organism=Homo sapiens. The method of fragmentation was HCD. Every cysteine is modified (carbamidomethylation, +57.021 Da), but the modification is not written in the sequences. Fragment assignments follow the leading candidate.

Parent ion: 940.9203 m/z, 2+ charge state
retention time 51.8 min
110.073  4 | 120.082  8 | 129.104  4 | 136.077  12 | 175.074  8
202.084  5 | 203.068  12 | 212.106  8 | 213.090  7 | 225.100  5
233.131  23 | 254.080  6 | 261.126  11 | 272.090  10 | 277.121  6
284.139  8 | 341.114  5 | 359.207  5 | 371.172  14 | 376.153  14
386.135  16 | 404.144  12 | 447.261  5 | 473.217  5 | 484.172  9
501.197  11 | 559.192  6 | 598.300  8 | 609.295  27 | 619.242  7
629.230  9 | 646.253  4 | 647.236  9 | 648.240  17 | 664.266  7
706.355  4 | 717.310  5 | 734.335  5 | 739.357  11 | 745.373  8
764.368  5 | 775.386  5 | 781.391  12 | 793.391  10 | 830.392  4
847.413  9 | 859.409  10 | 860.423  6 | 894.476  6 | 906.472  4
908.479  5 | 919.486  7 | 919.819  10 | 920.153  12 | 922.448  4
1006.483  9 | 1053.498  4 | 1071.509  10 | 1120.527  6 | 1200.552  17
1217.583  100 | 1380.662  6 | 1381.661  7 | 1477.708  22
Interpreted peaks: y2 284.139, y3 371.172, y5 598.300, y6 745.373, y7 859.409, y8 1006.483, y9 1120.527, y10 1217.583, y10²⁺ 609.295, y11 1380.662, y12 1477.708, y12²⁺ 739.357, b2 203.068, b4 404.144, b5 501.197, b6 664.266, y10-NH3 1200.552, b3-H2O 272.090, b4-H2O 386.135, b5-NH3 484.172, b6-H2O 646.253, b6-NH3 647.236, a2 175.074, a4 376.153, internal SN 202.084, internal NP 212.106, internal SH 225.100, internal PY-CO 233.131, internal PY 261.126, internal PNFN 473.217, internal PNFNFN 734.335, Imm-H 110.073, Imm-F 120.082, Imm-Y 136.077, y11+i 1381.661
Hits:
- DSSNPYPNFNFNISHQ	0.99
Modifications: none; Formula: C83H113N23O28; Theoretical neutral mass: 1879.8125 Da; Error: +7.2 ppm; Explained intensity: 69%; Backbone bonds with an ion: 11 of 15; Precursor neutral mass: 1879.826 Da